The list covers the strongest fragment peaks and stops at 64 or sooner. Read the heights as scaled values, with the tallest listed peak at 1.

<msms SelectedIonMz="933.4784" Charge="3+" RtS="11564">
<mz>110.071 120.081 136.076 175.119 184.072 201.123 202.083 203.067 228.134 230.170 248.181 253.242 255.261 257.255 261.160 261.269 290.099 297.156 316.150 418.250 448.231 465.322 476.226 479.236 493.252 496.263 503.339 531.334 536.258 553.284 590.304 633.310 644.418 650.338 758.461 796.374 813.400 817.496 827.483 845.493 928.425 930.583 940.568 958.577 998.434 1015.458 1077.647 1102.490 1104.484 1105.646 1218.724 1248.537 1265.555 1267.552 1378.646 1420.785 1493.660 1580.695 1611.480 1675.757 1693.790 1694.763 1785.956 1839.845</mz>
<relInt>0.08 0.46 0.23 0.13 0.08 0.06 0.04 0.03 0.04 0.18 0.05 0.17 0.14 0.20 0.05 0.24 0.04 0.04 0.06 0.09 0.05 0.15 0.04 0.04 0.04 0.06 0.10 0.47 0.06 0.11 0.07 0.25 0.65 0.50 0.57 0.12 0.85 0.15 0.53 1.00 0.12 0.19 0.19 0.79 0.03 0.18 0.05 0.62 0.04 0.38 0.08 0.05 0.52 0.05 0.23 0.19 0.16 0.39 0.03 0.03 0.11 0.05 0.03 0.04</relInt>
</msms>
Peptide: [TMT6plex]-STLINSLFLSDLYSSDYPGPSHR
Confidence: 99%
Also possible: none close
Modifications: a TMT 6/10/11-plex tag on the N-terminus | Chemical formula: C123[13C]4H193N30[15N]O40 | Theoretical neutral mass: 2797.4126 Da | Precursor error: +0.3 ppm | Matched intensity: 89% | Bond coverage: 19 of 22 | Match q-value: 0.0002 | Source protein: Septin 7 (MGAL_10B012631, A0A8B6EAT0) | Species: Mytilus galloprovincialis
Identified fragments: 110.071 [immonium H], 120.081 [immonium F], 136.076 [immonium Y], 175.119 [y1], 184.072 [int. NS-H2O], 201.123 [int. SL], 202.083 [int. NS], 203.067 [int. SD], 228.134 [int. IN], 230.170 [tag ion], 261.160 [int. LF], 290.099 [int. SSD], 316.150 [int. LSD], 418.250 [b2], 476.226 [int. PGPSH], 479.236 [y4-NH3], 496.263 [y4], 503.339 [a3], 531.334 [b3], 536.258 [y5-NH3], 553.284 [y5], 633.310 [y6-NH3], 644.418 [b4], 650.338 [y6], 758.461 [b5], 796.374 [y7-NH3], 813.400 [y7], 817.496 [a6], 827.483 [b6-H2O], 845.493 [b6], 928.425 [y8], 930.583 [a7], 940.568 [b7-H2O], 958.577 [b7], 998.434 [y9-NH3], 1015.458 [y9], 1077.647 [a8], 1102.490 [y10], 1105.646 [b8], 1218.724 [b9], 1248.537 [y11-NH3], 1265.555 [y11], 1378.646 [y12], 1420.785 [b11], 1493.660 [y13], 1580.695 [y14], 1675.757 [y15-H2O], 1693.790 [y15]

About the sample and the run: Source species: Mytilus galloprovincialis. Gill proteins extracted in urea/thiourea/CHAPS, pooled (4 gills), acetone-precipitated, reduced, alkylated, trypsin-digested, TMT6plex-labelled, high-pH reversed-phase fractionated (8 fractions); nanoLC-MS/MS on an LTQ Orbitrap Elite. Experimental condition: run type: fraction series; material: gills; mixed conditions: control, solvent control (acetone) and TDCPP 10 µg/L at 7 and 28 days; extract: high pH reversed-phase peptide fraction; fraction: fraction 7. Proteins were subjected to digestion with trypsin. Data acquired on LTQ Orbitrap Elite.